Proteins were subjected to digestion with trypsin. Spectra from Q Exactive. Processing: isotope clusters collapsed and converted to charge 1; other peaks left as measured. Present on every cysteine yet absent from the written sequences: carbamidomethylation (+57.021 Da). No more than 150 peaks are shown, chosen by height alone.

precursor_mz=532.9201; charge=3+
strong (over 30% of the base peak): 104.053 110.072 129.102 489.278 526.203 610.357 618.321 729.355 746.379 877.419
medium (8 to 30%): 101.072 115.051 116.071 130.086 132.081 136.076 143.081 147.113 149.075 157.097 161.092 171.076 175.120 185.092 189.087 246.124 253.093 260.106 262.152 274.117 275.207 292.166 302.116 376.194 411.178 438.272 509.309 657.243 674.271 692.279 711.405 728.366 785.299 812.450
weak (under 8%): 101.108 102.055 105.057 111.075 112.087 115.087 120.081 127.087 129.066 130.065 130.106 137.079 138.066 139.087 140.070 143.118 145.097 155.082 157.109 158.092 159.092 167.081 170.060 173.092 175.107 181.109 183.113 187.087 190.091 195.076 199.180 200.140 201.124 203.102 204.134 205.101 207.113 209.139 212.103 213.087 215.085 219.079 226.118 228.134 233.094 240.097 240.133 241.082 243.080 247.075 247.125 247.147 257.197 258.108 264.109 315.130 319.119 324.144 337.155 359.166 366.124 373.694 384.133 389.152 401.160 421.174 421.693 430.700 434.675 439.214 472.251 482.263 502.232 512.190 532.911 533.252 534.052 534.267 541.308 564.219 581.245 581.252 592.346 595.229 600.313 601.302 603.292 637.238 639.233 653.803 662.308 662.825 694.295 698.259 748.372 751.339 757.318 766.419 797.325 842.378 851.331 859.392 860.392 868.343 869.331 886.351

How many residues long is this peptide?
It has 13 residues.

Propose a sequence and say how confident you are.
SWHDMQTTTAYKK - confident, 99%

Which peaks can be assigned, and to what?
147.11 [y1 +K], 275.21 [y2 +K], 438.27 [y3 +Y], 509.31 [y4 +A], 610.36 [y5 +T], 711.41 [y6 +T], 812.45 [y7 +T], 274.12 [b2 +SW], 411.18 [b3 +H], 526.20 [b4 +D], 657.24 [b5 +M], 785.30 [b6 +Q], 886.35 [b7 +T], 129.10 [y1-H2O], 130.09 [y1-NH3], 257.20 [y2-H2O], 592.35 [y5-H2O], 653.80 [y11-NH3 2+], 639.23 [b5-H2O], 868.34 [b7-H2O], 869.33 [b7-NH3], 434.68 [b7-H2O 2+], 246.12 [a2], 384.13 [int HDM], 512.19 [int HDMQ], 101.07 [immonium Q], 101.11 [immonium K], 104.05 [immonium M], 110.07 [immonium H], 136.08 [immonium Y], 159.09 [immonium W], 105.06 [immonium M isotope], 111.08 [immonium H isotope], 130.11 [y1-H2O isotope], 137.08 [immonium Y isotope], 247.13 [a2 isotope]

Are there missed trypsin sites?
The missed-cleavage count is 1, with no cut after K12.

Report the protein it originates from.
Tumor protein D53 (TPD52L1, Q16890), residues 86 to 98.